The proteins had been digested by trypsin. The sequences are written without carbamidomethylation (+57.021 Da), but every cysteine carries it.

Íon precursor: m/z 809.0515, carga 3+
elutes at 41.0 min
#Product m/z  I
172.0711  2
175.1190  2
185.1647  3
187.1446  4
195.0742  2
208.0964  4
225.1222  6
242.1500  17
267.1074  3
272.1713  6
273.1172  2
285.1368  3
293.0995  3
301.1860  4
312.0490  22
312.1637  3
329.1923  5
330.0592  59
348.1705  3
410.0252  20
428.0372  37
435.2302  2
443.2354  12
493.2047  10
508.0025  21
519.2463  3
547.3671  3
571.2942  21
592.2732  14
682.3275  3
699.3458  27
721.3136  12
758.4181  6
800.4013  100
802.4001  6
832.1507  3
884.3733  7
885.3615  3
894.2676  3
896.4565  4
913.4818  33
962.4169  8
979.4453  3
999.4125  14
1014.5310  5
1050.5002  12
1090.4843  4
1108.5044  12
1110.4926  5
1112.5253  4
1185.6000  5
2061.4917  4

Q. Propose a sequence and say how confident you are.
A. LQPEHEVEYDGNTLTQQNGPR
Confidence: 99%
Not ruled out: none

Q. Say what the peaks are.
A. 175.12 (y1) | 272.17 (y2) | 329.19 (y3) | 443.24 (y4) | 571.29 (y5) | 699.35 (y6) | 800.40 (y7) | 913.48 (y8) | 1014.53 (y9) | 1185.60 (y11) | 979.45 (y17(2+)) | 242.15 (b2) | 312.16 (y3-NH3) | 682.33 (y6-NH3) | 896.46 (y8-NH3) | 225.12 (b2-NH3) | 1108.50 (b9-NH3) | 172.07 (int GN) | 267.11 (int EH) | 273.12 (int GNT) | 493.20 (int PEHE) | 592.27 (int PEHEV) | 721.31 (int PEHEVE)